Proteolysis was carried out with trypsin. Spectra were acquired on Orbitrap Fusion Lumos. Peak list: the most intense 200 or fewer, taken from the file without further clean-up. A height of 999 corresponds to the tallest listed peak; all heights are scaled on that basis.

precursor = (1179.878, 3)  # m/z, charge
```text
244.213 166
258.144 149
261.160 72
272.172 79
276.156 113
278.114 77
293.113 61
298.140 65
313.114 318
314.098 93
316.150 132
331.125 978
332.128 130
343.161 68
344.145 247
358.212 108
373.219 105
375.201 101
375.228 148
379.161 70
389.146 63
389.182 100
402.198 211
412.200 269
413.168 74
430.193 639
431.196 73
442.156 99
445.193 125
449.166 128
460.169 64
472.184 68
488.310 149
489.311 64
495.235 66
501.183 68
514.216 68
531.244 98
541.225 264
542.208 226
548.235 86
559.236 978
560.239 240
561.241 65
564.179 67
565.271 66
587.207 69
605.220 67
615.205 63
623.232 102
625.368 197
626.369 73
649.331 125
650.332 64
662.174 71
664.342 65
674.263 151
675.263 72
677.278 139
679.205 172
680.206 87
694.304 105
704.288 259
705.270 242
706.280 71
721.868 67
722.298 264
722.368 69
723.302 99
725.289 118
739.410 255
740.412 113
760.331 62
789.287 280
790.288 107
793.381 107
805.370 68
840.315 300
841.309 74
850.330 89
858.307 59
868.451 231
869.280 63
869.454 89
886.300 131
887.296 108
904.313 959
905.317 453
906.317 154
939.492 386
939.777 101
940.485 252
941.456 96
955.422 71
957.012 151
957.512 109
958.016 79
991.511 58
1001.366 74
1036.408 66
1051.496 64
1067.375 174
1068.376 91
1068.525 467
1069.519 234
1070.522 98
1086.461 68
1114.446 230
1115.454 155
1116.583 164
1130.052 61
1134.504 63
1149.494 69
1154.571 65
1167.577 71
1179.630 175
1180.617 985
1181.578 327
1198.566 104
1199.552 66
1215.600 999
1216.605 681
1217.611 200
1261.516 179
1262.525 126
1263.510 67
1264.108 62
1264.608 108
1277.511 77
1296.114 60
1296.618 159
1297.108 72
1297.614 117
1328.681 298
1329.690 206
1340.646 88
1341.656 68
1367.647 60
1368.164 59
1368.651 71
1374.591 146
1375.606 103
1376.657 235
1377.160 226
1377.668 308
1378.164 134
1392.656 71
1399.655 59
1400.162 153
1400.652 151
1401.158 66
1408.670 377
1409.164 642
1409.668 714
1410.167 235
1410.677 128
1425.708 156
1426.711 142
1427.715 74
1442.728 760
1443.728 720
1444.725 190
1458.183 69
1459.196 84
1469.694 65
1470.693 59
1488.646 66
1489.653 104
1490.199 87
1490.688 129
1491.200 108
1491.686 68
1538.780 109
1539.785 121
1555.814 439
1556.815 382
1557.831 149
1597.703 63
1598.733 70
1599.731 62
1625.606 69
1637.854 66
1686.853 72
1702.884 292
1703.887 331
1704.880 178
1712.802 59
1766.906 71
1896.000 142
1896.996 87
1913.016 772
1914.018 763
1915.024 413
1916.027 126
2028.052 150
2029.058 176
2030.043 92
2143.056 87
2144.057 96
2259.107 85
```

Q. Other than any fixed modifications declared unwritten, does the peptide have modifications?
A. Yes, oxidation on M10.

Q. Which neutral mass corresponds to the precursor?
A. 3536.612 Da, obtained as 3 × (m/z − 1.00728).

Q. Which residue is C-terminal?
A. Residue: lysine (K).

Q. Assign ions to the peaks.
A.
- y10, 1215.600
- b3, 331.125
- b5, 559.236
- y16, 1913.016
- y16 M+1, 1914.018
- y12, 1442.728
- y12 M+1, 1443.728
- y23^2 M+2, 1409.668
- y10 M+1, 1216.605
- y23^2 M+1, 1409.164
- b4, 430.193
- y9, 1068.525
- y13, 1555.814
- y16 M+2, 1915.024
- y8, 939.492
- y13 M+1, 1556.815
- y23^2, 1408.670
- y14 M+1, 1703.887
- b3-H2O, 313.114
- y11, 1328.681
- y14, 1702.884
- int PQWM[Oxidation]DD, 789.287
- int PQW, 412.200
- b5-H2O, 541.225
- b6, 722.298
- b6-H2O, 704.288
- y6, 739.410
- int DVE, 344.145
- b6-NH3, 705.270
- b5 M+1, 560.239
- y23^2 M+3, 1410.167
- y9 M+1, 1069.519
- y7, 868.451
- b5-NH3, 542.208
- a4, 402.198
- y11 M+1, 1329.690
- y10 M+2, 1217.611
- y5, 625.368
- y12 M+2, 1444.725
- y14 M+2, 1704.880
- y17 M+1, 2029.058
- y21^2 M+1, 1296.618
- y12-NH3, 1425.708
- y23-NH3^2, 1400.162
- y23-NH3^2 M+1, 1400.652
- y16^2, 957.012
- int PQWM[Oxidation]D, 674.263
- y17, 2028.052
- y4, 488.310
- y13 M+2, 1557.831
- y2-H2O, 258.144
- y3, 375.228
- y16-NH3, 1896.000
- y12-NH3 M+1, 1426.711
- int TDV, 316.150
- b3 M+1, 332.128
- y16 M+3, 1916.027
- int TDVE, 445.193
- y13-NH3 M+1, 1539.785
- y21^2 M+3, 1297.614
- y2, 276.156
- y6 M+1, 740.412
- y16^2 M+1, 957.512
- y13-NH3, 1538.780
- int PLF, 358.212
- y21-CH4SO^2 M+1, 1264.608
- int PQWM[Oxidation]DD M+1, 790.288
- a6, 694.304
- y10-NH3, 1198.566
- int FIN, 375.201
- int YPQ, 389.182
- b6 M+1, 723.302
- y9 M+2, 1070.522
- a5, 531.244
- y18 M+1, 2144.057
- b3-NH3, 314.098
- y7 M+1, 869.454
- y16-NH3 M+1, 1896.996
- y18, 2143.056
- y24^2, 1490.199
- y16^2 M+2, 958.016
- b4-NH3, 413.168
- y12-NH3 M+2, 1427.715
- b4 M+1, 431.196
- y5 M+1, 626.369
- int LF, 261.160
- y21^2 M+2, 1297.108
- int PQWM[Oxidation]D M+1, 675.263
- b6-NH3 M+1, 706.280
- y12^2 M+1, 722.368
- b13, 1625.606
- y12^2, 721.868
- b10-NH3, 1263.510
- int WM[Oxidation]DD, 564.179
- y23-NH3^2 M+2, 1401.158
- int TDV-H2O, 298.140
- b5 M+2, 561.241
- y4 M+1, 489.311
- y9-NH3, 1051.496
- y21-CH4SO^2, 1264.108
- int EY, 293.113
- y21^2, 1296.114
- y23-H2O^2, 1399.655

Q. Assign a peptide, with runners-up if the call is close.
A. NTDVEYPQWM[Oxidation]DDDPLFINIFEAENHLVEK
Est. probability: 99%
Also possible: none found